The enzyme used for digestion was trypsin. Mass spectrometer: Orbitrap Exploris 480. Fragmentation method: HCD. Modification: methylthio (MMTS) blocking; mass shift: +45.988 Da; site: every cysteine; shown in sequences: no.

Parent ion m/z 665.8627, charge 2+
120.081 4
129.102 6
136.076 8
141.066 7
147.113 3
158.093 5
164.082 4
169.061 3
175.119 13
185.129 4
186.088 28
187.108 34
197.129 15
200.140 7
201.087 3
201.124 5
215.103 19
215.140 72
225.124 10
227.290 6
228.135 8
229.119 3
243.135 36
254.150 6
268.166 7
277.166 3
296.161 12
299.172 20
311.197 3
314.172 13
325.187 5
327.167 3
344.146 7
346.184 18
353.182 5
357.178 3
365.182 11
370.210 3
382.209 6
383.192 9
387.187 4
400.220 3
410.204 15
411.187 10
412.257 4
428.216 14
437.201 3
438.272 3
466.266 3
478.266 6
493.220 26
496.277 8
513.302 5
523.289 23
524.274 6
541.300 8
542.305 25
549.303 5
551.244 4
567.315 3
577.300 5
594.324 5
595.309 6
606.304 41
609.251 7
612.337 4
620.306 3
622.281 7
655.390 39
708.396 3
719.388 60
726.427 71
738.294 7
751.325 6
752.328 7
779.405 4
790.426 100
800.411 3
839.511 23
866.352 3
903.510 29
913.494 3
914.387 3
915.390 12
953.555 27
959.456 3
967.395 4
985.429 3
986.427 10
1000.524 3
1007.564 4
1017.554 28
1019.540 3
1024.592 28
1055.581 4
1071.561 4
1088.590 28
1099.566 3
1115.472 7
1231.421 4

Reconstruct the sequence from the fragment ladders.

At charge 2+, a precursor m/z of 665.8627 gives a neutral mass of 1329.711 Da.

y series from the C-terminal end, starting value H2O + H+ (19.018):
y1 175.119: +156.101 = R
y3 346.184: +171.065 = a gap that fits G + N (order open)
y4 493.220: +147.036 = M(+15.99)
y5 606.304: +113.084 = L/I
y6 719.388: +113.084 = L/I
y7 790.426: +71.038 = A
y8 903.510: +113.084 = L/I
y9 1017.554: +114.044 = N
y10 1088.590: +71.036 = A
Beyond the last y ion, up to the whole peptide (MH+): 242.13 = a gap that fits E + L/I, or K + N (order open)

b series, N-terminal end first, starting from the mass of a proton (1.007):
b2 243.135: +242.128 = a gap that fits E + L/I, or K + N (order open)
b3 314.172: +71.037 = A
b4 428.216: +114.044 = N
b5 541.300: +113.084 = L/I
b6 612.337: +71.037 = A

The steps fix [gap 242.128]ANLALLM[+15.9949][gap 171.065]R, where a mass stands for residues that they leave open. L = Leu or Ile.

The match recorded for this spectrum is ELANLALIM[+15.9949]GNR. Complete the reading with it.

- EL: calculated 242.127, observed 242.128
- GN: calculated 171.064, observed 171.065
The whole peptide comes to 1329.707 Da, against 1329.711 measured.

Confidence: very high, 99%
What each peak is: 790.43 y7 | 215.14 a2 | 726.43 y7-CH4SO | 719.39 y6 | 606.30 y5 | 655.39 y6-CH4SO | 243.14 b2 | 903.51 y8 | 1017.55 y9 | 186.09 internal-AN | 1024.59 y10-CH4SO | 1088.59 y10 | 953.56 y9-CH4SO | 493.22 y4 | 542.31 y5-CH4SO | 839.51 y8-CH4SO | 523.29 b5-H2O | 299.17 internal-LAN | 346.18 y3 | 410.20 b4-H2O | 428.22 b4 | 175.12 y1 | 314.17 b3 | 296.16 b3-H2O | 411.19 b4-NH3 | 225.12 b2-H2O | 228.14 internal-NL | 541.30 b5 | 200.14 internal-NL-CO | 595.31 b6-NH3 | 524.27 b5-NH3 | 594.32 b6-H2O | 158.09 y1-NH3 | 513.30 a5 | 185.13 internal-LA | 1071.56 y10-NH3 | 412.26 internal-LANL | 612.34 b6 | 1000.52 y9-NH3 | 370.21 internal-ANLA | 708.40 b7-NH3 | 400.22 a4